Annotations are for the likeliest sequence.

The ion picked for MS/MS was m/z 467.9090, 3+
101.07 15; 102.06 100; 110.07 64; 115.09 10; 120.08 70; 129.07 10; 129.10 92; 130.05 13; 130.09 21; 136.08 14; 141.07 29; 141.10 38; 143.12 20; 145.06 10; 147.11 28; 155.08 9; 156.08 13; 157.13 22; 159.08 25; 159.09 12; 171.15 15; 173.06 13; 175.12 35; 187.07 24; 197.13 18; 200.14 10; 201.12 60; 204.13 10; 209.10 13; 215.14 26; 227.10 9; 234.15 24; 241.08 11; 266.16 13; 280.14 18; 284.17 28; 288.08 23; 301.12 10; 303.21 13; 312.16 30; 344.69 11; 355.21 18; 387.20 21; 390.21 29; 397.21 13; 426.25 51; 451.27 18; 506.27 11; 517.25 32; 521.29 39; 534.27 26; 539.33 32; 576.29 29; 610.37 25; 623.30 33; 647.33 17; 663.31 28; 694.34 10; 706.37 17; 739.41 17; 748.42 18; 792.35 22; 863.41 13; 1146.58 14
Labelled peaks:
* 102.06 = imm. E
* 110.07 = imm. H
* 120.08 = imm. F
* 129.10 = y1-H2O
* 130.09 = y1-NH3
* 147.11 = y1
* 266.16 = y2-H2O
* 280.14 = int(AAH)
* 284.17 = y2
* 355.21 = y3
* 387.20 = b3
* 426.25 = y4
* 506.27 = a4
* 517.25 = b4-NH3
* 534.27 = b4
* 539.33 = y5
* 610.37 = y6
* 663.31 = b5
* 739.41 = y7
* 792.35 = b6
Plausible peptides: {"[+57.0215]-KSNFEEALAAHK": "very low, 25%", "K[+57.0215]SNFEEALAAHK": "very low, 5%"}
The doubt is over which residue is modified.

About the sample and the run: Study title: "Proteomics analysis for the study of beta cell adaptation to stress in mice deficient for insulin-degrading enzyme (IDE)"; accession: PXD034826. Sample source (organism): Mus musculus. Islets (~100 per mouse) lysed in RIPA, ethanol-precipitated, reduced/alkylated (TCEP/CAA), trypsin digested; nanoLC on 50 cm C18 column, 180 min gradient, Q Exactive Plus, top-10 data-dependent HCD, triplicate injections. Sample conditions: strain: NOD; material: pancreatic islets. The digestion used trypsin. The peak lists were processed by MaxQuant, which moves fragments of known charge to their 1+ m/z.